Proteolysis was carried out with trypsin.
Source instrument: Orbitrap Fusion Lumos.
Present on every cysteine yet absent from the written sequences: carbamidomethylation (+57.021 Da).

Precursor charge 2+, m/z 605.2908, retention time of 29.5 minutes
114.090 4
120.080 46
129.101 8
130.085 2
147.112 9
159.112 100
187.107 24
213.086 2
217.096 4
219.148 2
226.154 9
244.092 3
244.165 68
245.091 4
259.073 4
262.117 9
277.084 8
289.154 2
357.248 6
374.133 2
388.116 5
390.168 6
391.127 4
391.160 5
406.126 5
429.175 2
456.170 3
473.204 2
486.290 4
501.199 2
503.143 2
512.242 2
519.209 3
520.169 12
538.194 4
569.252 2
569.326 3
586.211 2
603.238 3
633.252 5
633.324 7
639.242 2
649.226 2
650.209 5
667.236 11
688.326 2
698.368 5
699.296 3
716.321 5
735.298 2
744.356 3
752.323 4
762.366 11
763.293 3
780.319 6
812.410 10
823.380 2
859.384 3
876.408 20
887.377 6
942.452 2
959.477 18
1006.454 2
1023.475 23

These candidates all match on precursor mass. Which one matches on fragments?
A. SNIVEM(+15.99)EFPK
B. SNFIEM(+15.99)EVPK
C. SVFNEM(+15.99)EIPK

Option C. Per candidate, the matched b and y ions number 2 for A, 2 for B and 10 for C.

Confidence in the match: 0.99
What each peak is: 120.080 is immonium F | 129.101 is y1-H2O | 130.085 is y1-NH3 | 147.112 is y1 | 159.112 is a2 | 187.107 is b2 | 226.154 is y2-H2O | 244.092 is internal-NE | 244.165 is y2 | 259.073 is internal-EM(+15.99)-H2O | 262.117 is internal-FN | 277.084 is internal-EM(+15.99) | 357.248 is y3 | 388.116 is internal-EM(+15.99)E-H2O | 390.168 is internal-M(+15.99)EI | 391.127 is internal-NEM(+15.99) | 391.160 is internal-FNE | 406.126 is internal-EM(+15.99)E | 486.290 is y4 | 512.242 is y8++ | 519.209 is internal-EM(+15.99)EI | 520.169 is internal-NEM(+15.99)E | 538.194 is internal-FNEM(+15.99) | 569.326 is y5-CH4SO | 633.324 is y5 | 698.368 is y6-CH4SO | 744.356 is y6-H2O | 762.366 is y6 | 812.410 is y7-CH4SO | 859.384 is y7-NH3 | 876.408 is y7 | 959.477 is y8-CH4SO | 1006.454 is y8-NH3 | 1023.475 is y8